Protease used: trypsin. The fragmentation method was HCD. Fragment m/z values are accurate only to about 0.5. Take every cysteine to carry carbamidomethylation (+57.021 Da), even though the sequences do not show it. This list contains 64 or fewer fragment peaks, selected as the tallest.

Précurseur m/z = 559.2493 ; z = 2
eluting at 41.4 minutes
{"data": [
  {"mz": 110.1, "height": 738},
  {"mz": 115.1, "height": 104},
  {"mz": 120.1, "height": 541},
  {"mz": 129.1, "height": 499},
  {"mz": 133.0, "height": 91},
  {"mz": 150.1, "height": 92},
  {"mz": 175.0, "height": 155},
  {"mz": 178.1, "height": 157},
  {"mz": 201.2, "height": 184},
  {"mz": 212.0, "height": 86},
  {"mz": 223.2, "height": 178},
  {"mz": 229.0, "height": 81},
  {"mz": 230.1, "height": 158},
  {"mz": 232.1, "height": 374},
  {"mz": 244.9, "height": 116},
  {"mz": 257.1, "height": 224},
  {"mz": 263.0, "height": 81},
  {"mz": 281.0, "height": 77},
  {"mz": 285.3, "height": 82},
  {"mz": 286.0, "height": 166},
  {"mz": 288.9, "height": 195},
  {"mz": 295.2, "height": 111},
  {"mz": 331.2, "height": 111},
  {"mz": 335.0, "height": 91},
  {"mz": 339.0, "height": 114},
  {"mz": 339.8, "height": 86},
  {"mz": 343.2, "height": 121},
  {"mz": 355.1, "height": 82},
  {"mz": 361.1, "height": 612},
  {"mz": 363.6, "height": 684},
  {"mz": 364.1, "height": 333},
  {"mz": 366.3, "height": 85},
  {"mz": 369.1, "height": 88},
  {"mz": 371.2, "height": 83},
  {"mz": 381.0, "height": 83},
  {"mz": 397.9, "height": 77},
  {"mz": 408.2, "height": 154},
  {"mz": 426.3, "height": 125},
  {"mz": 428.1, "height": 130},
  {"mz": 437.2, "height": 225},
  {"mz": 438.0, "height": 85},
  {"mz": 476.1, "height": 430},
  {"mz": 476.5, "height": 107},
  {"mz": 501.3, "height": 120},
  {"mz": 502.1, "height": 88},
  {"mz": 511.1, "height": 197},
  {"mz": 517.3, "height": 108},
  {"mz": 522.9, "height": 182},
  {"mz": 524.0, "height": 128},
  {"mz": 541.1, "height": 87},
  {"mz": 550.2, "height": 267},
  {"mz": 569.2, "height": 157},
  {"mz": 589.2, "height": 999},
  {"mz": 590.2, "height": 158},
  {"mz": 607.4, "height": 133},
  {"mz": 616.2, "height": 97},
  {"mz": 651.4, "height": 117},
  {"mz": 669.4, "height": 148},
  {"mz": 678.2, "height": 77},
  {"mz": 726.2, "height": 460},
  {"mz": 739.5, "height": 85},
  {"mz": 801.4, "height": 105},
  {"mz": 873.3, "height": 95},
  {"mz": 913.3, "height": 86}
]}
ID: EDFHLDEGR (prob. 99%)
Chemical formula: C47H68N14O18; Theoretical neutral mass: 1116.4836 Da; Precursor error: +0.4 ppm; Cleavages seen: 7 of 8; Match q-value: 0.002; Specificity: one end was not made by the enzyme
What each peak is: 110.1 imm H; 120.1 imm F; 175.0 y1; 232.1 y2; 244.9 b2; 295.2 y5 2+; 361.1 y3; 363.6 y6 2+; 364.1 a3; 437.2 y7 2+; 476.1 y4; 511.1 b4-H2O; 550.2 precursor-H2O 2+; 589.2 y5; 590.2 y5 13C; 726.2 y6; 873.3 y7